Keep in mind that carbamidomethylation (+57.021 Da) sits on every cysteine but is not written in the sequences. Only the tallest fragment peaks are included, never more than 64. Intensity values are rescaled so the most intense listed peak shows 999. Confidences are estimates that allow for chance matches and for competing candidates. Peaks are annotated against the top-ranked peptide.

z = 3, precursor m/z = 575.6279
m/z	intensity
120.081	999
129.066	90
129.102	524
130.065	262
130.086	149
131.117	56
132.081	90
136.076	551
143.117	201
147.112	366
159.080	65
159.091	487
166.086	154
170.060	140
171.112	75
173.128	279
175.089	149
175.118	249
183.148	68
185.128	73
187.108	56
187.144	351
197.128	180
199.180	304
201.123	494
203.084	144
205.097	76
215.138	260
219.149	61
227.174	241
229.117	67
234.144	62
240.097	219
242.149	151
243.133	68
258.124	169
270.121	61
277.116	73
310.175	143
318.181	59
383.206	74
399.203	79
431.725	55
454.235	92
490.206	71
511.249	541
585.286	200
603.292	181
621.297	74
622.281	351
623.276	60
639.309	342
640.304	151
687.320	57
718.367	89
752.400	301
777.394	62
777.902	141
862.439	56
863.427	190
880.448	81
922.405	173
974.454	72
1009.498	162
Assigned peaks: 147.112 (y1); 310.175 (y2); 511.249 (y5); 639.309 (y6); 752.400 (y7); 880.448 (y8); 1009.498 (y9); 203.084 (b2); 490.206 (b4); 603.292 (b5); 129.102 (y1-H2O); 130.086 (y1-NH3); 621.297 (y6-H2O); 622.281 (y6-NH3); 862.439 (y8-H2O); 863.427 (y8-NH3); 431.725 (y8-H2O++); 585.286 (b5-H2O); 175.089 (a2); 136.076 (Y immonium); 159.091 (W immonium)
Interpretation: MAWTLIEQLQGGSYK, 99%
Modified residues: none; Elemental formula: C78H121N19O23S; Explained intensity: 43%; Bonds covered: 10 of 14; Species: Mus musculus; Observed mass: 1723.862 Da; Order not fixed by the main ion series: M1-A2, W3-T4, G11-S13

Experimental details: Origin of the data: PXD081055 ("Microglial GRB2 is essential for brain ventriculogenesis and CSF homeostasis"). In terms of species, the sample is from Mus musculus. Digestion of the proteins employed trypsin. The instrument in this experiment was Q Exactive Plus; ions were fragmented by HCD.